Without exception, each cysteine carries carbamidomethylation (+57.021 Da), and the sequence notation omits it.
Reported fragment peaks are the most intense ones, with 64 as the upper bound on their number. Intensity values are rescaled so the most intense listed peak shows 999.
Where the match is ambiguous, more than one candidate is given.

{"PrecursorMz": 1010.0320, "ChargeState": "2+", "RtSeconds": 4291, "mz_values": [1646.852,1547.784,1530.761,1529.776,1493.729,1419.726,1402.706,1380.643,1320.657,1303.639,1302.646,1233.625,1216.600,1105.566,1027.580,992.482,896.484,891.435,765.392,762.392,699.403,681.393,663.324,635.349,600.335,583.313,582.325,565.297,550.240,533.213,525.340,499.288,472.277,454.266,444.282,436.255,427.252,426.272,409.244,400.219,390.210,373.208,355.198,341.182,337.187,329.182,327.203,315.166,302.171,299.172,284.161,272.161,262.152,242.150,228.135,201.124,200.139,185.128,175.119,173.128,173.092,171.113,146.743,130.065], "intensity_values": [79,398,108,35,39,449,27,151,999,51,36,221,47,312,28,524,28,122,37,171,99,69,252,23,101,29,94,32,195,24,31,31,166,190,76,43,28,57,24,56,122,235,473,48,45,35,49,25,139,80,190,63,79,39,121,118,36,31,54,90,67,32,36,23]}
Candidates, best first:
1. SLTAVQVSQITEVLCGASR: confident
Mods: only the fixed ones
Calculated mass: 2018.0466 Da
Precursor error: +1.4 ppm
Share of listed intensity explained: 92%
Backbone bonds with an ion: 16 of 18
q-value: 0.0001
Protein: Pantothenate synthetase (panC, A0A857DFI1)
Residues: 109-127
Species: Dehalobacter restrictus
Neutral mass: 2018.049 Da
Peak identities: 171.113 internal AV | 173.092 internal TA | 173.128 a2 | 175.119 y1 | 200.139 internal VQ-28 | 201.124 b2 | 228.135 internal VQ | 242.150 internal QI | 262.152 y2 | 272.161 internal TAV | 284.161 b3-18 | 299.172 internal AVQ | 302.171 b3 | 315.166 internal QVS | 327.203 internal VQV | 329.182 internal SQI | 355.198 b4-18 | 373.208 b4 | 390.210 y4 | 400.219 internal TAVQ | 444.282 a5 | 454.266 b5-18 | 472.277 b5 | 533.213 y5-17 | 550.240 y5 | 582.325 b6-18 | 583.313 b6-17 | 600.335 b6 | 663.324 y6 | 681.393 b7-18 | 699.403 b7 | 762.392 y7 | 765.392 y14-18^2 | 891.435 y8 | 896.484 b9-18 | 992.482 y9 | 1027.580 b10 | 1105.566 y10 | 1216.600 y11-17 | 1233.625 y11 | 1302.646 y12-18 | 1303.639 y12-17 | 1320.657 y12 | 1402.706 y13-17 | 1419.726 y13 | 1529.776 y14-18 | 1530.761 y14-17 | 1547.784 y14 | 1646.852 y15

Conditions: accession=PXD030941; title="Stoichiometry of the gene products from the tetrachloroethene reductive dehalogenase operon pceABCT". The sample is from Dehalobacter restrictus. The peptides come from proteins digested with trypsin. These are HCD spectra acquired on Orbitrap Exploris 480.